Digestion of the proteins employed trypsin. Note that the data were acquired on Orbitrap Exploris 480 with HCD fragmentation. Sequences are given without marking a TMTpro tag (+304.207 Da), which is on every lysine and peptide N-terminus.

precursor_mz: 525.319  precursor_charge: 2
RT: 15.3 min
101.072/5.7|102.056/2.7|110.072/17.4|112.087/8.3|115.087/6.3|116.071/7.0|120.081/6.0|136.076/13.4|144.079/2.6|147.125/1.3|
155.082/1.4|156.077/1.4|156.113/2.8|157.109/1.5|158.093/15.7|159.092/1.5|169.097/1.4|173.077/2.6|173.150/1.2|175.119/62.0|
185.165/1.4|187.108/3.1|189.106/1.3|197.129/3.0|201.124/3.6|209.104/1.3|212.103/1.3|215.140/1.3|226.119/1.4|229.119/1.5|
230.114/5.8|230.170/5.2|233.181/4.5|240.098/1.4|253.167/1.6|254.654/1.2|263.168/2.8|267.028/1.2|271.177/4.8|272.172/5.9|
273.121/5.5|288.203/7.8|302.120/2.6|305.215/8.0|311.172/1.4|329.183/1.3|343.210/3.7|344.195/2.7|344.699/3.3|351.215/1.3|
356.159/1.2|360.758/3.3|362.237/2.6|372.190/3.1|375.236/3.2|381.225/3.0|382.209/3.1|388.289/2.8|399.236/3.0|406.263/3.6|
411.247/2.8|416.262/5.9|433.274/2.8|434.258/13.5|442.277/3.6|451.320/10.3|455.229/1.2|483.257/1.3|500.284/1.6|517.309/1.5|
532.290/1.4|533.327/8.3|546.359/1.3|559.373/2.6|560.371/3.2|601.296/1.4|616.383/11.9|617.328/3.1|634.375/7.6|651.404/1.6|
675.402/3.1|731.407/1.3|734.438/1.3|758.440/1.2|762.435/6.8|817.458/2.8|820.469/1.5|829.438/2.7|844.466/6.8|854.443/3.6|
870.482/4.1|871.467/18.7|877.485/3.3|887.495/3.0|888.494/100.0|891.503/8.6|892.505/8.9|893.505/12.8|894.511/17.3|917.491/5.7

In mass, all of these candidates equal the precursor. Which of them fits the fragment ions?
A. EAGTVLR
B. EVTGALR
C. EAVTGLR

Pick B, EVTGALR.

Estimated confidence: 95%
Identified fragments: y1 +R at 175.119, y2 +L at 288.203, y4 +GA at 416.262, y5 +T at 517.309, y6 +V at 616.383, b1 +E at 434.258, b2 +V at 533.327, b3 +T at 634.375, b5 +GA at 762.435, y1-H2O at 157.109, y1-NH3 at 158.093, y2-NH3 at 271.177, y4-NH3 at 399.236, y5-NH3 at 500.284, a1 at 406.263, a5 at 734.438, internal TGA-H2O at 212.103, internal TGA at 230.114, internal VTGA at 329.183, E immonium at 102.056, R-NH3 immonium at 112.087, intact tag at 305.215